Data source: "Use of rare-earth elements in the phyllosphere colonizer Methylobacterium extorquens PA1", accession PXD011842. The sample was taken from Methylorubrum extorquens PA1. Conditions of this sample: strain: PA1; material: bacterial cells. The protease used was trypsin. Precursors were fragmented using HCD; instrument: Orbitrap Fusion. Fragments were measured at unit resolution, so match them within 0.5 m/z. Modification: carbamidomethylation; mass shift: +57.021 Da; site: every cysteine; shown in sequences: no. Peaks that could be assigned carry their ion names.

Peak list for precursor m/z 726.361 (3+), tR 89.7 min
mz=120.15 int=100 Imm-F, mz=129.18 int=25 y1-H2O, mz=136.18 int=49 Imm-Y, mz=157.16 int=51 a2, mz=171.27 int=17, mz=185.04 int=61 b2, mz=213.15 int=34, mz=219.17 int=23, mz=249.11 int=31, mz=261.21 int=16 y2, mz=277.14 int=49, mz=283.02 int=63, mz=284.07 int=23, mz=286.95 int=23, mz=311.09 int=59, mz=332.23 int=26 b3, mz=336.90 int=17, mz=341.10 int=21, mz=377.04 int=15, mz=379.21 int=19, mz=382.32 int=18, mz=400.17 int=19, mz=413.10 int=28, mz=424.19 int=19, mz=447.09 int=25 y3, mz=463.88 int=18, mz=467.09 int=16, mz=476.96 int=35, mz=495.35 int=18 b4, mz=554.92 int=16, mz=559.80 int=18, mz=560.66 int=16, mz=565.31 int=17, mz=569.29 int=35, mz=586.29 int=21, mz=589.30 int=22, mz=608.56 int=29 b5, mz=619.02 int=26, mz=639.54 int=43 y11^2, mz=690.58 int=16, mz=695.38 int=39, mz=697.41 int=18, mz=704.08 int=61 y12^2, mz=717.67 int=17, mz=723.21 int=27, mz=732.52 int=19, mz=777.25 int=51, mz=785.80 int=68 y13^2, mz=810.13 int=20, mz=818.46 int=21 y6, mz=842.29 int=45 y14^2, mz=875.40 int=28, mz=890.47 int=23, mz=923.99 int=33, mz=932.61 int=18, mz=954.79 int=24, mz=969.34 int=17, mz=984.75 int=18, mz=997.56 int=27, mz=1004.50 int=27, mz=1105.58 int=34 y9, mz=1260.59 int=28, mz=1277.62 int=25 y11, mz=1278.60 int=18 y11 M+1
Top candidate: IAFYLYETASSLHSFWNK
Certainty: 99%
Modified residues: none | Chemical formula: C105H145N23O28 | Calculated monoisotopic mass: 2176.0629 Da | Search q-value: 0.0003 | Protein match: Arginine--tRNA ligase (argS, A9W7L3)